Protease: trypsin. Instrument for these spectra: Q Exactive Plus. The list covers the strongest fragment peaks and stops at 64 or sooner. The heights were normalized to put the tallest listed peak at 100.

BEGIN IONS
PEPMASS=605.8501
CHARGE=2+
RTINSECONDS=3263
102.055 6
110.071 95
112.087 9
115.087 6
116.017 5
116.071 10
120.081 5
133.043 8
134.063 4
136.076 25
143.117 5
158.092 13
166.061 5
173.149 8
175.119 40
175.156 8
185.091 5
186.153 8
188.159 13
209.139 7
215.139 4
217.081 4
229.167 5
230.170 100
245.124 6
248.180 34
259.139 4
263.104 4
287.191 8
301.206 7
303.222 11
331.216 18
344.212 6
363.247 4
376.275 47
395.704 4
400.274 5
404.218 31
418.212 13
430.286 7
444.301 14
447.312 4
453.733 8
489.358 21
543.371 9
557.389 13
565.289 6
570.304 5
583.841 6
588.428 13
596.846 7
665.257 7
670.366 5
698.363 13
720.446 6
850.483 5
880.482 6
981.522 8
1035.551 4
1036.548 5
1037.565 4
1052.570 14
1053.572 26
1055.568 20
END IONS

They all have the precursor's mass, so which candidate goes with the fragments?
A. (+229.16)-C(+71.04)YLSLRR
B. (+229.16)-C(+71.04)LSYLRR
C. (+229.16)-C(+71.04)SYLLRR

C
Matched b and y ions by option: 5 for A, 5 for B and 7 for C.

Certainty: probable
Annotation: 112.087 immonium R-NH3, 136.076 immonium Y, 158.092 y1-NH3+, 175.119 y1+, 230.170 intact tag, 331.216 y2+, 404.218 b1+, 444.301 y3+, 557.389 y4+, 596.846 p-H2O++, 720.446 y5+, 880.482 b5+